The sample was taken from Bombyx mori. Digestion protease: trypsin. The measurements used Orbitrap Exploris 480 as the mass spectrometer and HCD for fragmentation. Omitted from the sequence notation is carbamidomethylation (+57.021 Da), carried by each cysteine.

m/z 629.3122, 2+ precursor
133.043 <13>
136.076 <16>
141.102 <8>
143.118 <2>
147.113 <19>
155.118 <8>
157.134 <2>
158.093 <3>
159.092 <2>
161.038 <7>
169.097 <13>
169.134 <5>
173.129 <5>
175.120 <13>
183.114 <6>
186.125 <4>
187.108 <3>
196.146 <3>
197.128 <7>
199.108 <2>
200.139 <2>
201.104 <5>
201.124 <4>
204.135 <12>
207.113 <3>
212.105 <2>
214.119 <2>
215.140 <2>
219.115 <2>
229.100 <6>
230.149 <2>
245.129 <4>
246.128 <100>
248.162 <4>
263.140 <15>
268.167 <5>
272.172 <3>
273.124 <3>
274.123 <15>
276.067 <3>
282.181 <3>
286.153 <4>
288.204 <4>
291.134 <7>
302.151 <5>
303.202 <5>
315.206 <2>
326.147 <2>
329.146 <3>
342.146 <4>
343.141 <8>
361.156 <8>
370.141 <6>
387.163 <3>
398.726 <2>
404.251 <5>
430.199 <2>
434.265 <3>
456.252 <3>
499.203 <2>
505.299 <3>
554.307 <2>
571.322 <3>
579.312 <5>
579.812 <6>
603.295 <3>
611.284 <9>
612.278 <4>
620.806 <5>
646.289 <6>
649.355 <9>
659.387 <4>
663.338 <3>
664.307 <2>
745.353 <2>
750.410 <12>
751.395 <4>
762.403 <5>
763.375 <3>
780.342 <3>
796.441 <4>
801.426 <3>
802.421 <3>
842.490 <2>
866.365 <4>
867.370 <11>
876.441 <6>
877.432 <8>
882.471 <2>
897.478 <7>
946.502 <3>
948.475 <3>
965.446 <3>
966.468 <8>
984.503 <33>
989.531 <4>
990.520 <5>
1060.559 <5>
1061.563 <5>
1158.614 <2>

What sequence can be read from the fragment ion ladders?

The precursor at m/z 629.3122 with charge 2+ has a neutral mass of 1256.610 Da.

y series from the C-terminal end, starting value H2O + H+ (19.018):
y1 147.113: +128.095 = K
y2 204.135: +57.022 = G
y3 303.202: +99.067 = V
y4 404.251: +101.049 = T
y5 505.299: +101.048 = T
y7 649.355: +144.056 = possibly G + S
y8 750.410: +101.055 = T
y9 897.478: +147.068 = F
y10 984.503: +87.025 = S
Step from the last y ion to MH+: 273.11 = possibly C(+57.02) + L/I, or S + W

b ladder, read from the N-terminal end, beginning with a proton (1.007):
b2 274.123: +273.116 = possibly C(+57.02) + L/I, or S + W
b3 361.156: +87.033 = S

What the steps support is [273.116]SFT[144.056]TTVGK; they leave the rest open.

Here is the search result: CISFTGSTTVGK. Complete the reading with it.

273.116 Da is C[Carbamidomethyl]I, whose residues add up to 273.115.
144.056 Da is GS, whose residues add up to 144.053.
Peptide mass: 1256.607 Da (calculated).

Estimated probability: 0.99
Annotated peaks: a1 at 133.04, y1 at 147.11, IS-CO internal at 173.13, IS-H2O internal at 183.11, y2-H2O at 186.13, y2-NH3 at 187.11, IS internal at 201.12, y2 at 204.14, a2 at 246.13, b2 at 274.12, y3 at 303.20, b3-H2O at 343.14, b3 at 361.16, y4 at 404.25, y5 at 505.30, prec-NH3^2+ at 620.81, y7 at 649.36, y8 at 750.41, y9 at 897.48, y10 at 984.50